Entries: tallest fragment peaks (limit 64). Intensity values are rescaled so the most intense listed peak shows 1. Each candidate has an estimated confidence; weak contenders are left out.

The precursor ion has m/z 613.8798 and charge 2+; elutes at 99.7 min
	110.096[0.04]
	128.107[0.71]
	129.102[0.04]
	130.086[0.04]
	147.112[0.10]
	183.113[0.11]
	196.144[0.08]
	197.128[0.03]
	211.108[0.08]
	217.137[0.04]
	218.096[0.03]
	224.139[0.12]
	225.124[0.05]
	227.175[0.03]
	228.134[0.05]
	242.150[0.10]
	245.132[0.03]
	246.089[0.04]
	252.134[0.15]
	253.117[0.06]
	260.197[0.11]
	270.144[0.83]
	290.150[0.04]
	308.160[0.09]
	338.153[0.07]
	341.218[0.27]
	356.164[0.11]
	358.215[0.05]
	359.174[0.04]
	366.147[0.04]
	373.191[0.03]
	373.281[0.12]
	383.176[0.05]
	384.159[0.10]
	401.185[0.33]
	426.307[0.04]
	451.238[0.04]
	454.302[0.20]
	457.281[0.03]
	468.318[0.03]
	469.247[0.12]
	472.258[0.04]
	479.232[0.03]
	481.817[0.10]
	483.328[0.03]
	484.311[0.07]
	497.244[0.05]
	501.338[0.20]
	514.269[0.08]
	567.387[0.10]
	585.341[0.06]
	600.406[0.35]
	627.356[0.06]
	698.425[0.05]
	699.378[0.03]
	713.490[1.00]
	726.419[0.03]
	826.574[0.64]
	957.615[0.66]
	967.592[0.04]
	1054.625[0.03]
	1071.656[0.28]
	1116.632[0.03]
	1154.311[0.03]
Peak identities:
147.112: y1
260.197: y2
373.281: y3
501.338: y4
600.406: y5
713.490: y6
826.574: y7
957.615: y8
1071.656: y9
270.144: b2
401.185: b3
514.269: b4
627.356: b5
726.419: b6
129.102: y1-H2O
130.086: y1-NH3
483.328: y4-H2O
484.311: y4-NH3
1054.625: y9-NH3
252.134: b2-H2O
253.117: b2-NH3
383.176: b3-H2O
384.159: b3-NH3
497.244: b4-NH3
128.107: a1
242.150: a2
373.191: a3
698.425: a6
217.137: MI-CO internal
218.096: NM-CO internal
227.175: IL internal
228.134: VQ internal
245.132: MI internal
246.089: NM internal
341.218: LVQ internal
358.215: MIL internal
359.174: NMI internal
454.302: ILVQ internal
457.281: MILV internal
472.258: NMIL internal
Rank 1: (+42.01)-LNMILVQILK
ID confidence: secure
Elemental formula: C57H103N13O14S
Intensity explained: 82%
Bond coverage: 9 of 9
Organism: Homo sapiens
Order taken from the database: none

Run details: Derived from Homo sapiens. Proteins were subjected to digestion with trypsin. Precursors were fragmented using HCD.